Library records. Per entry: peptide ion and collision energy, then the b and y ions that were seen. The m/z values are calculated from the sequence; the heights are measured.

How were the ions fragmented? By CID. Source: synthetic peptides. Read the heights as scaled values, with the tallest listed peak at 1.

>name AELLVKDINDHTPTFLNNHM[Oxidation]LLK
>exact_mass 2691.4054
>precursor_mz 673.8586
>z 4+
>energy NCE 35
mass/charge | Height | assignment
201.087 | 0.09 | b2
257.811 | 0.01 | y6+++
260.197 | 0.04 | y2
314.171 | 0.19 | b3
329.191 | 0.07 | y5++
333.520 | 0.01 | y8+++
373.281 | 0.04 | y3
382.543 | 0.03 | y9+++
385.226 | 0.03 | b7++
386.213 | 0.04 | y6++
416.225 | 0.02 | y10+++
427.255 | 0.17 | b4
443.234 | 0.04 | y7++
448.576 | 0.03 | y11+++
450.574 | 0.02 | b12+++
482.259 | 0.03 | y12+++
516.607 | 0.03 | b14+++
520.316 | 0.14 | y4
526.324 | 0.12 | b5
527.945 | 0.18 | y13+++
556.303 | 0.06 | b10++
566.287 | 0.10 | y14+++
573.310 | 0.13 | y9++
603.324 | 0.21 | b16+++
604.302 | 0.10 | y15+++
623.834 | 0.77 | y10++
624.833 | 0.96 | b11++
641.996 | 0.74 | y16+++
657.375 | 0.37 | y5
679.353 | 0.04 | b18+++
680.339 | 0.01 | y17+++
722.884 | 0.61 | y12++
723.037 | 0.61 | y18+++
723.883 | 0.28 | b13++
725.039 | 0.11 | b19+++
756.060 | 0.83 | y19+++
769.445 | 0.44 | b7
771.418 | 0.16 | y6
774.051 | 0.13 | b20+++
774.407 | 0.13 | b14++
791.414 | 0.09 | y13++
793.755 | 0.72 | y20+++
811.746 | 0.40 | b21+++
831.449 | 1.00 | y21+++
847.941 | 0.24 | b15++
849.441 | 0.35 | b22+++
874.463 | 0.04 | y22+++
882.529 | 0.05 | b8
885.461 | 0.16 | y7
904.483 | 0.18 | b16++
961.505 | 0.14 | b17++
962.491 | 0.06 | y16++
996.572 | 0.05 | b9
998.545 | 0.05 | y8
1020.004 | 0.03 | y17++
1084.052 | 0.05 | y18++
1111.599 | 0.14 | b10
1133.586 | 0.01 | y19++
1145.614 | 0.01 | y9
1160.573 | 0.01 | b20++
1217.115 | 0.01 | b21++
1246.661 | 0.01 | y10
1246.670 | 0.01 | y21++
1248.658 | 0.01 | b11
1343.714 | 0.02 | y11
1349.706 | 0.01 | b12
1444.762 | 0.01 | y12

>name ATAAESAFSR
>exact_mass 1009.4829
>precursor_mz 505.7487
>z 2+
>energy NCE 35
mass/charge | Height | assignment
173.092 | 0.17 | b2
175.119 | 0.05 | y1
244.129 | 0.11 | b3
262.151 | 0.25 | y2
284.148 | 0.01 | y5++
315.166 | 0.34 | b4
348.669 | 0.03 | y6++
384.188 | 0.04 | y7++
409.219 | 0.54 | y3
419.706 | 0.35 | y8++
444.209 | 0.40 | b5
470.230 | 0.14 | y9++
480.257 | 0.40 | y4
531.241 | 0.14 | b6
567.289 | 1.00 | y5
602.278 | 0.24 | b7
696.331 | 0.97 | y6
749.346 | 0.16 | b8
767.368 | 0.63 | y7
836.378 | 0.06 | b9
838.405 | 0.99 | y8
939.453 | 0.01 | y9

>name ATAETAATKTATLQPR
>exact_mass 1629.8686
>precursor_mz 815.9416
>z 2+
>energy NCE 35
mass/charge | Height | assignment
244.129 | 0.01 | b3
272.172 | 0.11 | y2
373.172 | 0.03 | b4
400.230 | 0.14 | y3
423.222 | 0.01 | b9++
457.775 | 0.01 | y8++
474.219 | 0.04 | b5
508.298 | 0.02 | y9++
509.264 | 0.11 | b11++
513.314 | 0.08 | y4
543.817 | 0.03 | y10++
545.257 | 0.10 | b6
579.336 | 0.04 | y11++
614.362 | 0.26 | y5
616.294 | 0.07 | b7
616.330 | 0.07 | b13++
629.859 | 0.25 | y12++
680.359 | 0.01 | b14++
685.399 | 0.41 | y6
694.381 | 0.13 | y13++
717.341 | 0.09 | b8
729.899 | 0.25 | y14++
780.423 | 0.09 | y15++
786.447 | 1.00 | y7
845.436 | 0.04 | b9
914.542 | 0.59 | y8
946.484 | 0.15 | b10
1015.589 | 0.83 | y9
1017.521 | 0.11 | b11
1086.627 | 0.72 | y10
1118.569 | 0.04 | b12
1157.664 | 0.34 | y11
1231.653 | 0.07 | b13
1258.711 | 0.18 | y12
1359.711 | 0.14 | b14
1387.754 | 0.03 | y13
1456.764 | 0.01 | b15
1458.791 | 0.02 | y14

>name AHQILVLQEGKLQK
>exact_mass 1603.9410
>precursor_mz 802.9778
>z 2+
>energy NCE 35
mass/charge | Height | assignment
275.171 | 0.10 | y2
337.162 | 0.44 | b3
388.245 | 0.22 | b7++
388.255 | 0.22 | y3
450.246 | 0.30 | b4
452.274 | 0.03 | b8++
472.282 | 0.03 | y8++
516.350 | 0.12 | y4
545.306 | 0.05 | b10++
563.330 | 0.50 | b5
573.372 | 0.32 | y5
578.358 | 0.03 | y10++
609.354 | 0.07 | b11++
662.398 | 0.84 | b6
665.896 | 0.43 | b12++
698.930 | 0.85 | y12++
702.414 | 0.36 | y6
729.925 | 0.87 | b13++
767.459 | 0.38 | y13++
775.482 | 0.85 | b7
830.473 | 0.34 | y7
903.541 | 0.25 | b8
943.557 | 1.00 | y8
1032.584 | 0.34 | b9
1042.625 | 0.71 | y9
1089.605 | 0.12 | b10
1155.710 | 0.76 | y10
1217.700 | 0.25 | b11
1268.794 | 0.41 | y11
1330.784 | 0.21 | b12
1396.852 | 0.35 | y12
1458.843 | 0.13 | b13

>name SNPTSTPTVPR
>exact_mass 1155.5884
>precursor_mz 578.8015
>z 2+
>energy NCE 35
mass/charge | Height | assignment
175.119 | 0.01 | y1
202.082 | 0.02 | b2
272.172 | 0.09 | y2
285.174 | 0.01 | y5++
299.135 | 0.01 | b3
335.698 | 0.01 | y6++
371.240 | 0.01 | y3
379.214 | 0.01 | y7++
400.183 | 0.03 | b4
429.738 | 0.01 | y8++
472.288 | 0.01 | y4
478.264 | 1.00 | y9++
487.215 | 0.01 | b5
535.285 | 0.02 | y10++
569.341 | 0.40 | y5
588.262 | 0.02 | b6
670.388 | 0.07 | y6
685.315 | 0.01 | b7
757.420 | 0.07 | y7
786.363 | 0.01 | b8
858.468 | 0.02 | y8
885.431 | 0.05 | b9
955.521 | 0.08 | y9
982.484 | 0.01 | b10

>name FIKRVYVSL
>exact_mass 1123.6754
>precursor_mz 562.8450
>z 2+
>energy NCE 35
mass/charge | Height | assignment
219.134 | 0.35 | y2
261.160 | 0.17 | b2
273.182 | 0.01 | b4++
318.202 | 0.06 | y3
322.716 | 0.01 | b5++
368.721 | 0.01 | y6++
389.255 | 0.01 | b3
404.247 | 0.09 | b6++
453.782 | 1.00 | b7++
481.266 | 0.05 | y4
489.311 | 0.12 | y8++
497.298 | 0.70 | b8++
545.356 | 0.28 | b4
580.334 | 0.01 | y5
644.424 | 0.31 | b5
736.435 | 0.25 | y6
807.488 | 0.42 | b6
864.530 | 0.69 | y7
906.556 | 0.88 | b7
977.614 | 0.03 | y8
993.588 | 0.06 | b8